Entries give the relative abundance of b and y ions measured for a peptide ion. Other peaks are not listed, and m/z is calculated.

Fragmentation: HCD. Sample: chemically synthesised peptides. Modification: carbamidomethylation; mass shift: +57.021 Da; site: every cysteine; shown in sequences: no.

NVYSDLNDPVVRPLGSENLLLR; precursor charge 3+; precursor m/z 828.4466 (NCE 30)
175.12;153 = y1
214.12;439 = b2
377.18;138 = b3
464.21;23 = b4
634.38;73 = y11(2+)
683.91;30 = y12(2+)
781.97;999 = y14(2+)
820.43;53 = b15(2+)
839.49;93 = y15(2+)
896.51;267 = y16(2+)
953.05;208 = y17(2+)
1010.56;198 = y18(2+)
1054.08;555 = y19(2+)
1135.61;809 = y20(2+)

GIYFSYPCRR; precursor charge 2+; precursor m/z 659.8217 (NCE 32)
171.11;403 = b2
175.12;999 = y1
334.18;816 = b3
376.19;170 = y5(2+)
419.70;210 = y6(2+)
493.24;314 = y7(2+)
568.28;97 = b5
574.77;927 = y8(2+)
588.30;470 = y4
631.31;99 = y9(2+)
731.34;92 = b6
751.37;128 = y5
838.40;299 = y6
985.47;218 = y7
1144.52;243 = b9
1148.53;145 = y8

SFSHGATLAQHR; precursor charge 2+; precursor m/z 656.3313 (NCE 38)
175.12;228 = y1
235.11;90 = b2
312.18;86 = y2
440.24;56 = y3
459.20;25 = b4
495.77;171 = y9(2+)
511.27;141 = y4
516.22;47 = b5
539.28;40 = y10(2+)
587.26;40 = b6
624.36;99 = y5
688.30;22 = b7
725.41;213 = y6
796.44;240 = y7
853.46;999 = y8
990.52;104 = y9
1077.55;78 = y10

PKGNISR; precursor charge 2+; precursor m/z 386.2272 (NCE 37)
175.12;498 = y1
226.15;177 = b2
262.15;57 = y2
337.70;52 = y6(2+)
375.24;41 = y3
489.28;57 = y4
546.30;999 = y5
674.39;411 = y6

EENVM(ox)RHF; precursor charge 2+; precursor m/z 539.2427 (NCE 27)
166.09;152 = y1
259.09;324 = b2
303.15;178 = y2
353.18;65 = y5(2+)
373.14;286 = b3
410.20;838 = y6(2+)
456.70;999 = b7(2+)
459.25;288 = y3
472.20;114 = b4
474.72;419 = y7(2+)
606.28;618 = y4
705.35;270 = y5
775.34;105 = b6
819.39;547 = y6
912.40;139 = b7
948.44;21 = y7